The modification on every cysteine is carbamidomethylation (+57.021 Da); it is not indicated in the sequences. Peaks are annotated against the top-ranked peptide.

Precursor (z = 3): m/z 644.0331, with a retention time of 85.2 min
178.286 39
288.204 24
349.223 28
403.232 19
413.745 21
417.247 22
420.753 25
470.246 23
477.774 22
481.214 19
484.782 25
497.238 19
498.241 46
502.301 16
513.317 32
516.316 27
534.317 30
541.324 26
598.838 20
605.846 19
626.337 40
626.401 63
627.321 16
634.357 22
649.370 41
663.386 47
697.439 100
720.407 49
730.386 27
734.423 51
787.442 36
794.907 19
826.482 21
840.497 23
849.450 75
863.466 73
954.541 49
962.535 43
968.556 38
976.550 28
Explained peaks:
  288.204 y2
  417.247 y3
  516.316 y4
  663.386 y5
  734.423 y6
  863.466 y7
  976.550 y8
  513.317 b5
  626.401 b6
  697.439 b7
  349.223 b7^2
  826.482 b8
  413.745 b8^2
  954.541 b9
  477.774 b9^2
  534.317 b10^2
  598.838 b11^2
  634.357 b12^2
Putative peptide: RAATILAEQLEAFVD(+14.02)LR [toss-up, 40%] / RAATILAE(+14.02)QLEAFVDLR [long shot, 30%] / RAATILAEQLE(+14.02)AFVDLR [long shot, 15%]
Protein: DNA-directed RNA polymerase subunit alpha (rpoA, P0A7Z6); Residues: 219-235; Protein's organism: Escherichia coli; Precursor neutral mass: 1929.077 Da

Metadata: The origin of the sample is Escherichia coli. Sample details: fraction: peptide SEC fraction 8. Proteins were cut into peptides with trypsin. Recorded with HCD fragmentation (instrument: Orbitrap Fusion Lumos).